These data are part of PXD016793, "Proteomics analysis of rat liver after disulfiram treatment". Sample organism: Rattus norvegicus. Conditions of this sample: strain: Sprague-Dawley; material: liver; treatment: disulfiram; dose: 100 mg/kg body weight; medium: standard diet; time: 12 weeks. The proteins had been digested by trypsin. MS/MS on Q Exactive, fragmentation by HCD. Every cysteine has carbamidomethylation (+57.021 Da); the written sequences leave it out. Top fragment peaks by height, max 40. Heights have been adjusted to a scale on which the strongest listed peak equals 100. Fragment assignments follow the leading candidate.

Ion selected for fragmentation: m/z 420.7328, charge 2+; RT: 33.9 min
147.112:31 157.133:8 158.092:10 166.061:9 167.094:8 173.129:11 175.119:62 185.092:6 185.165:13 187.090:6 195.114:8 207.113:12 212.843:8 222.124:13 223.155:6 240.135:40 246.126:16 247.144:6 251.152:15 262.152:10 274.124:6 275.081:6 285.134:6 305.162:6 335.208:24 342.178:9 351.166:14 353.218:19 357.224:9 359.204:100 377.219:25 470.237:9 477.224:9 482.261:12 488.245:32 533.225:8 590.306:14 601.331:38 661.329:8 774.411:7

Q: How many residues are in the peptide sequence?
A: A total of 7 residues.

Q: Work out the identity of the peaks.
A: [(175.119, "y1"), (262.152, "y2"), (359.204, "y3"), (488.245, "y4"), (601.331, "y5"), (240.135, "b2"), (353.218, "b3"), (482.261, "b4"), (158.092, "y1-17"), (342.178, "y3-17"), (470.237, "y4-18"), (222.124, "b2-18"), (335.208, "b3-18"), (185.092, "internal PS")]

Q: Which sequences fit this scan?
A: (pyro)-QKLEPSR
Match confidence: near certain, 99%
Other candidates: -

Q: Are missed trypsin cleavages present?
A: 1 (after K2).